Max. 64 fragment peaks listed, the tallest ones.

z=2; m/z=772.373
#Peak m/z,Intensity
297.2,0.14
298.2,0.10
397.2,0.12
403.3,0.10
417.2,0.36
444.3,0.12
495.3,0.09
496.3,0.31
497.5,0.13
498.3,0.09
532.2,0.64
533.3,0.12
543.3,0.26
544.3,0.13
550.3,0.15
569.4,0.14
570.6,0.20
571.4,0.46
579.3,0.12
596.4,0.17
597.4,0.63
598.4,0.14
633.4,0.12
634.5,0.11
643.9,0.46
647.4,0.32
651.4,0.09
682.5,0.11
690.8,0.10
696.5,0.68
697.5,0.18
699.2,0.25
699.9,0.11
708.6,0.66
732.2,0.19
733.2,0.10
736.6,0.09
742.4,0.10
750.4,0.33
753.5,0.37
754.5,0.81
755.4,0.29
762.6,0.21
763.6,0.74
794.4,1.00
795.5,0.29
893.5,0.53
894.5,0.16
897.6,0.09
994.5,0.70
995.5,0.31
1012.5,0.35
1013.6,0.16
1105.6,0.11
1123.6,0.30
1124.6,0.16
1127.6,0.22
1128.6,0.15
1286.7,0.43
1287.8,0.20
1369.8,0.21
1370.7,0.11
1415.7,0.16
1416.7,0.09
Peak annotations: y3+ 417.2 | y5+ 647.4 | y6+ 794.4 | y7+ 893.5 | y8+ 994.5 | y9+ 1123.6 | y10+ 1286.7 | y10++ 643.9 | y11+ 1415.7 | y11++ 708.6 | b4+ 550.3 | b5+ 651.4 | b6+ 750.4 | b7+ 897.6 | b8+ 1012.5 | b9+ 1127.6 | b11+ 1369.8 | b3-H2O+ 403.3 | b5-H2O+ 633.4 | y4+ or b4-H2O+ 532.2 | precursor-H2O++ 763.6 | y6+ M+1 795.5 | y7+ M+1 894.5 | y8+ M+1 995.5 | b8+ M+1 1013.6 | y9+ M+1 1124.6 | b9+ M+1 1128.6 | y10+ M+1 1287.8 | b11+ M+1 1370.7 | y11+ M+1 1416.7
Putative IDs: {"KEYETVFDDNKR": 0.99}
Elemental formula: C67H102N18O24 | Calculated mass: 1542.7314 Da | Cleavages seen: 10 of 11 | Protein match: Aconitate hydratase A (citB, P09339) | Residues: 624-635 | Taxon: Bacillus subtilis | Order not shown by the fragments: N10-K11

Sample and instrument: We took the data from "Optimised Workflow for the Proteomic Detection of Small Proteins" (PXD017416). Organism: Bacillus subtilis subsp. subtilis str. 168. Sample conditions: strain: 168 trp+; material: cells (intracellular proteins); extract: Arg-C digest; method: LTQ Orbitrap Elite, CID. Ion dissociation was performed by CID. Low-resolution MS/MS; allow 0.5 m/z on fragment masses.